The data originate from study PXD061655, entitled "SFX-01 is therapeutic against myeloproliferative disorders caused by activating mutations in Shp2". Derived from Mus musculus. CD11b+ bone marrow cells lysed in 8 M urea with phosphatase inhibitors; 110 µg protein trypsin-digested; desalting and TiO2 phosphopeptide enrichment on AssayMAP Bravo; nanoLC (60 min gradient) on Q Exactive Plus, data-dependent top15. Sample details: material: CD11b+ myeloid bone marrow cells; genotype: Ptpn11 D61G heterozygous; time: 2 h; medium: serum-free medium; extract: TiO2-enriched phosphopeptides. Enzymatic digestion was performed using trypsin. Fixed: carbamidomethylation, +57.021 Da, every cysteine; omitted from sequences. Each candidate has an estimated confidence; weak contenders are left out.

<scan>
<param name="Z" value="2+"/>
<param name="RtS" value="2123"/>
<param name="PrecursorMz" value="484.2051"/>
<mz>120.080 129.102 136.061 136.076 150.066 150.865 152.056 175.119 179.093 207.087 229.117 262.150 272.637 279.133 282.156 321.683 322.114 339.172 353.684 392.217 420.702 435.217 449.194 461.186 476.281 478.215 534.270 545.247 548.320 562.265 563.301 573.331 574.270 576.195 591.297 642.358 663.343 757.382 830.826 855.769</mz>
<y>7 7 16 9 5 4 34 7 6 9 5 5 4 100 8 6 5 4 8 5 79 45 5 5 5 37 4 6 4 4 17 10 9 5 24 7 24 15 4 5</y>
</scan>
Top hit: S(+79.97)HDRIPY
Estimated confidence: 99%
Modifications: phosphorylation on S1 | Chemical formula: C39H59N12O15P | Calculated monoisotopic mass: 966.3960 Da | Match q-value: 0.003 | Source protein: Dual specificity protein kinase CLK3 (Clk3, O35492) | Peptide ends: one end was not made by the enzyme | Order not shown by the fragments: S1-H2, P6-Y7
Fragment matches: 279.13: y2, 435.22: prec-H3PO4^2+, 478.22: b4-H3PO4, 663.34: y5, 591.30: b5-H3PO4, 207.09: b2-H3PO4, 136.08: imm. Y, 576.20: b4, 392.22: y3, 322.11: b3-H3PO4, 548.32: y4